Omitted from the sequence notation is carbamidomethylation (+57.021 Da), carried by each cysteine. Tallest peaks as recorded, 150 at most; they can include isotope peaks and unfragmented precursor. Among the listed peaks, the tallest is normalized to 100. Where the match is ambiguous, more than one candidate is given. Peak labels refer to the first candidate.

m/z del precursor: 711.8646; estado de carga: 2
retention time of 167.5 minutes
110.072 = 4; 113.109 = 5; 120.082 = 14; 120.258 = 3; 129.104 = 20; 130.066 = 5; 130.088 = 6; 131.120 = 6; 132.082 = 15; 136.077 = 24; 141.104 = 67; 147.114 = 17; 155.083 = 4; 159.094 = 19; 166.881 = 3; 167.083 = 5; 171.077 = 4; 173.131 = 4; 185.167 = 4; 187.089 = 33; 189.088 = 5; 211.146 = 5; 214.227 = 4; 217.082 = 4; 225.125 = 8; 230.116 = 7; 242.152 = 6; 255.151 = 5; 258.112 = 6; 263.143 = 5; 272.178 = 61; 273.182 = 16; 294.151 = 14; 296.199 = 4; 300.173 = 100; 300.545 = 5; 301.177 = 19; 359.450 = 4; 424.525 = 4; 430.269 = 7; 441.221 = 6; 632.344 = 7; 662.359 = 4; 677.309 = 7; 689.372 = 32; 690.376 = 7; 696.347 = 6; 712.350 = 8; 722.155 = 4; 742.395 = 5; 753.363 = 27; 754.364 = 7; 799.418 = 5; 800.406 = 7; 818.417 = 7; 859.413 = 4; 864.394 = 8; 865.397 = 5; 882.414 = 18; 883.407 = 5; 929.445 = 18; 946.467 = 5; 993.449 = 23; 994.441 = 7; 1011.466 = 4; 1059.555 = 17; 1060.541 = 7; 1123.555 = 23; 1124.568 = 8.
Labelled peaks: 147.114 y1 +K, 294.151 y2 +M[Oxidation], 441.221 y3 +F, 696.347 y6 +PSA, 753.363 y7 +G, 882.414 y8 +E, 1123.555 y10 +IQ, 300.173 b2 +LW, 129.104 y1-H2O, 130.088 y1-NH3, 632.344 y6-CH4SO, 689.372 y7-CH4SO, 818.417 y8-CH4SO, 864.394 y8-H2O, 946.467 y9-CH4SO, 993.449 y9-NH3, 1059.555 y10-CH4SO, 272.178 a2, 155.083 internal GP, 230.116 internal QE-CO, 242.152 internal IQ, 258.112 internal QE, 120.082 imm(F), 159.094 imm(W), 273.182 a2 13C, 301.177 b2 13C, 690.376 y7-CH4SO 13C, 754.364 y7 13C, 865.397 y8-H2O 13C, 1124.568 y10 13C
Interpretation: LWIQEGPSAFM[Oxidation]K
P(correct): 0.99
Elemental formula: C66H99N15O18S
Explained intensity: 61%
From protein: Mitochondrial glutamate carrier 2 (SLC25A18, Q9H1K4)
Precursor neutral mass: 1421.715 Da
Stretches of unproven order: L1-W2, I3-Q4, P7-A9

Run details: The sample analysed here came from Homo sapiens. Sample conditions: material: cell line. Proteolysis was carried out with trypsin. Which fragmentation method? HCD.